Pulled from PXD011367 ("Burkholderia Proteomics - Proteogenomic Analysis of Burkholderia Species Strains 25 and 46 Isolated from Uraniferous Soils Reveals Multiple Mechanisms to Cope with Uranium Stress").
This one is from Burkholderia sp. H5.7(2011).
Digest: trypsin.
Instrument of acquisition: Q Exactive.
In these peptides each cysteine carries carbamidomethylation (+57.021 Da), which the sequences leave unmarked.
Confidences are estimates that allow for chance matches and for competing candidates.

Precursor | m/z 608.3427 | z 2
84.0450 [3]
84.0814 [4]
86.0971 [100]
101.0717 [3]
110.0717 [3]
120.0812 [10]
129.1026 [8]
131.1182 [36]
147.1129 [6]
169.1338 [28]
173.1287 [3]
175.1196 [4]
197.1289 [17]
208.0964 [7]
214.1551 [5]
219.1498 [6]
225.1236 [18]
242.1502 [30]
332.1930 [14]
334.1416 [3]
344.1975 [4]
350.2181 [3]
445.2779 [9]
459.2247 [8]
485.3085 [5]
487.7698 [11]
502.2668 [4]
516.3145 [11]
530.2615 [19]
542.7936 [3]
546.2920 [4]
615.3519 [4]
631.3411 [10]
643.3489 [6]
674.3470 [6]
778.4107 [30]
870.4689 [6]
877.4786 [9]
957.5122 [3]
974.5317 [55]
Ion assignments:
- 147.1129: y1
- 332.1930: y3
- 445.2779: y4
- 516.3145: y5
- 631.3411: y6
- 778.4107: y7
- 129.1026: y1-H2O
- 242.1502: int. AIG
- 334.1416: int. FDA
- 84.0450: imm. Q-NH3
- 84.0814: imm. K-NH3
- 86.0971: imm. L/I
- 101.0717: imm. Q
- 120.0812: imm. F
Best hit: VQPLFDAIGQK (confidence 98%)
Chemical formula: C56H90N14O16 | Calculated mass: 1214.6659 Da | Precursor error: +4.0 ppm | Explained intensity: 46% | Backbone bonds with an ion: 6 of 10 | Observed mass: 1214.671 Da